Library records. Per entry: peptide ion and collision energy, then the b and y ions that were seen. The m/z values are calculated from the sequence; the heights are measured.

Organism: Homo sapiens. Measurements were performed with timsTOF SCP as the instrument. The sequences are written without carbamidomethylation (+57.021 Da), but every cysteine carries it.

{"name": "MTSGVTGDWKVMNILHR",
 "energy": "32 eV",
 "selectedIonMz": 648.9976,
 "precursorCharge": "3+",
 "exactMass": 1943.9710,
 "x": [233.0954,312.1779,377.1489,425.2619,476.2173,532.2475,538.3460,598.8397,634.2865,652.3889,656.3531,684.8639,735.3878,783.4294,813.4327,856.9487,882.4978,907.4725,1010.5928,1063.4877,1196.6721],
 "ab": [49,44,36,83,8,17,51,65,55,64,71,54,78,100,75,76,70,18,8,42,43],
 "annotation": ["b2","y2","b4","y3","b5","b10 2+","y4","y9 2+","b7","y5","y10 2+","y11 2+","y12 2+","y6","y14 2+","y15 2+","y7","y16 2+","y8","b10","y9"]}

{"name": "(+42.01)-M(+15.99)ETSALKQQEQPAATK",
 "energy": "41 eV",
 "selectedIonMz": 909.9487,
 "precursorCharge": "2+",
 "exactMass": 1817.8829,
 "x": [248.1605,319.1976,390.2347,420.1435,487.2875,578.2126,615.3461,691.2967,872.4472,1128.6007],
 "ab": [47,77,92,35,100,74,35,69,52,44],
 "annotation": ["y2","y3","y4","b3","y5","b5","y6","b6","y8","y10"]}

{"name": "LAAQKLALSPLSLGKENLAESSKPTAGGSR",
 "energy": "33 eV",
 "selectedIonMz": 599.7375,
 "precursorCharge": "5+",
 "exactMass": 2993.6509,
 "x": [319.1725,323.1694,376.1939,384.2242,447.2310,512.3191,538.7702,548.2787,574.2888,625.4032,645.3315,696.4403,752.3735,773.4265,816.4210,844.9318,860.4584,896.5564,901.4738,947.4905,1147.5702],
 "ab": [64,58,78,22,17,16,75,39,43,22,100,32,35,40,32,52,11,28,38,28,7],
 "annotation": ["y3","y7 2+","y4","b4","y5","b5","y11 2+","y6","y12 2+","b6","y7","b7","y15 2+","y8","y16 2+","y17 2+","y9","b9","y18 2+","y10","y12"]}

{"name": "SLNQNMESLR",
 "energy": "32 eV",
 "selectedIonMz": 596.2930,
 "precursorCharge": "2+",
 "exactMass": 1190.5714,
 "x": [201.1234,288.2030,315.1663,375.2350,443.2249,504.2776,557.2678,635.3181,688.3083,749.3610,877.4196,904.3829,991.4625],
 "ab": [52,29,52,18,45,67,27,69,29,100,36,6,34],
 "annotation": ["b2","y2","b3","y3","b4","y4","b5","y5","b6","y6","y7","b8","y8"]}

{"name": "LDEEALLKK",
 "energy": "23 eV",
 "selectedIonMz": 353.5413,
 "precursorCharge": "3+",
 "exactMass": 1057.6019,
 "x": [229.1183,275.2078,388.2918,501.3759,572.4130,701.4556],
 "ab": [48,100,88,21,75,42],
 "annotation": ["b2","y2","y3","y4","y5","y6"]}

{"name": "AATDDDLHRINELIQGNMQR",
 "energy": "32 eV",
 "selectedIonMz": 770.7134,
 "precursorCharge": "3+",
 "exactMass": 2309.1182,
 "x": [244.1292,303.1775,359.1561,367.1741,423.7162,434.2180,474.1831,498.2307,544.7795,548.2609,554.7727,605.2824,611.7942,676.3155,702.2941,732.8575,733.3410,736.3936,789.3995,804.9230,839.3530,846.4250,853.4288,861.4650,918.9785,959.5091,976.4919,1034.0055,1068.5106,1084.5293,1088.5518,1108.5382],
 "ab": [50,42,46,54,90,68,64,53,83,58,100,85,72,97,51,65,94,71,54,67,51,47,39,49,32,36,40,26,45,63,19,47],
 "annotation": ["b3","y2","b4","y6 2+","y7 2+","y3","b5","b9 2+","y9 2+","y4","b10 2+","y5","b11 2+","b12 2+","b7","b13 2+","y6","y12 2+","b14 2+","y13 2+","b8","y7","b15 2+","y14 2+","y15 2+","y8","y16 2+","y17 2+","b19 2+","y18 2+","y9","b10"]}

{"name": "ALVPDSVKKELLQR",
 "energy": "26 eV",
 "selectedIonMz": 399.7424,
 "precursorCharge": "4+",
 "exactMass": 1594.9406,
 "x": [303.1775,416.2616,457.7927,507.3269,529.3456,550.8430,608.3564,656.8828,658.3882,786.4832,914.5782,1013.6466,1100.6786],
 "ab": [37,50,66,77,64,83,100,42,59,47,8,9,35],
 "annotation": ["y2","y3","y7 2+","y8 2+","y4","y9 2+","y10 2+","y11 2+","y5","y6","y7","y8","y9"]}

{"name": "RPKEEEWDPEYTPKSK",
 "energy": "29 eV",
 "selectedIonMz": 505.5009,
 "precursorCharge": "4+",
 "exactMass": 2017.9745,
 "x": [230.1499,234.1448,254.1611,280.6738,362.2054,362.2398,382.2561,459.2926,475.2531,478.2352,535.7487,560.3402,584.2751,640.3413,648.7964,723.4036,769.3839,780.8519,852.4462,893.4258,949.4989],
 "ab": [43,61,23,31,25,41,31,100,28,48,92,44,32,14,41,23,28,49,26,18,11],
 "annotation": ["y4 2+","y2","b2","y5 2+","y6 2+","y3","b3","y4","y8 2+","b7 2+","b8 2+","y5","b9 2+","b5","b10 2+","y6","b6","b12 2+","y7","b14 2+","y8"]}

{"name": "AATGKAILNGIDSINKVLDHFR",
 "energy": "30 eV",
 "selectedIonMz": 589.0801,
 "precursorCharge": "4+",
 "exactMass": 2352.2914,
 "x": [322.1874,344.1823,429.2456,459.2463,500.2827,514.7855,574.2732,613.3668,614.8435,663.3748,672.3569,687.3573,726.4509,728.8990,757.4097,786.4257,814.4312,870.9732,897.5153,914.5207,963.0338,1028.5636,1106.1158],
 "ab": [83,79,51,80,98,89,81,74,64,95,67,52,43,69,49,100,99,38,48,62,52,59,76],
 "annotation": ["y2","y5 2+","b5","y3","b6","y8 2+","y4","b7","y10 2+","b14 2+","y11 2+","y5","b8","y12 2+","y13 2+","y6","y14 2+","y15 2+","b10","y7","y17 2+","y8","y20 2+"]}

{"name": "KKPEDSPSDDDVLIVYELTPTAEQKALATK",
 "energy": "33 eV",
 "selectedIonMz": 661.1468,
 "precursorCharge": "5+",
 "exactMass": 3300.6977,
 "x": [242.1499,248.1605,257.1972,319.1976,432.2816,492.7353,503.3188,530.8035,550.2487,579.3299,598.3195,607.7622,629.8537,631.4138,657.2964,685.3515,686.3958,713.8384,750.9171,759.4723,770.3805,782.4043,819.9147,832.4487,869.4363,881.9829,888.5149,938.5250,1060.5997,1157.6525,1214.5172,1258.7002],
 "ab": [72,19,28,65,23,65,80,28,23,100,37,74,75,44,36,54,39,45,48,27,81,19,29,91,9,70,52,61,17,37,41,45],
 "annotation": ["b4 2+","y2","b2","y3","y4","b9 2+","y5","y10 2+","b10 2+","y11 2+","b5","b11 2+","y12 2+","y6","b12 2+","b6","y13 2+","b13 2+","y14 2+","y7","b14 2+","b7","b15 2+","y15 2+","b8","y16 2+","y8","y17 2+","y10","y11","b11","y12"]}

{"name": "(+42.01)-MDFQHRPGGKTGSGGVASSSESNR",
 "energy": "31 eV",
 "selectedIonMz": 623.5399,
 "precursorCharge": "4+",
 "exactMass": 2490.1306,
 "x": [289.0853,289.1619,296.6379,376.1939,419.1885,429.1898,436.1537,505.2365,592.2686,597.7709,598.7851,677.8197,679.3005,701.2712,712.3422,721.3357,740.8530,766.3326,769.3637,778.3572,827.8914,837.3697,857.3723,863.4099,906.9260,936.4381,993.4596,1050.4811],
 "ab": [42,25,35,48,27,29,9,76,100,5,20,34,92,15,15,15,30,73,20,40,57,39,10,27,38,21,14,34],
 "annotation": ["b2","y2","y5 2+","y3","y8 2+","b6 2+","b3","y4","y5","y13 2+","b10 2+","b12 2+","y6","b5","y15 2+","b13 2+","y16 2+","y7","y17 2+","b15 2+","b16 2+","y8","b6","b17 2+","b18 2+","y9","y10","y11"]}

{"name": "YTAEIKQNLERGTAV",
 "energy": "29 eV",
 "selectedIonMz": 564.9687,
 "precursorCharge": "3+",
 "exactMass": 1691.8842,
 "x": [265.1183,503.2936,558.3120,578.2820,614.8541,632.3362,679.3754,706.3770,714.8939,745.4203,765.4177,788.4099,859.4632],
 "ab": [67,53,34,48,63,62,69,32,67,71,26,100,94],
 "annotation": ["b2","y5","y10 2+","b5","y11 2+","y6","y12 2+","b6","y13 2+","y7","y14 2+","b14 2+","y8"]}

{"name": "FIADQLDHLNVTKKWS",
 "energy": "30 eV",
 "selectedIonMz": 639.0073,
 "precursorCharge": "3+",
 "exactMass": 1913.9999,
 "x": [261.1598,292.1292,332.1969,374.7213,420.2242,470.7298,548.3191,556.8142,575.2824,614.3276,649.3668,670.8697,684.3513,734.8990,748.4352,792.4125,803.3934,827.9310,862.4781,884.4730,1112.6211],
 "ab": [75,33,44,46,48,48,81,43,43,73,51,50,38,44,42,100,28,66,27,19,22],
 "annotation": ["b2","y2","b3","y6 2+","y3","b8 2+","y4","y9 2+","b5","y10 2+","y5","y11 2+","b12 2+","y12 2+","y6","y13 2+","b7","y14 2+","y7","y15 2+","y9"]}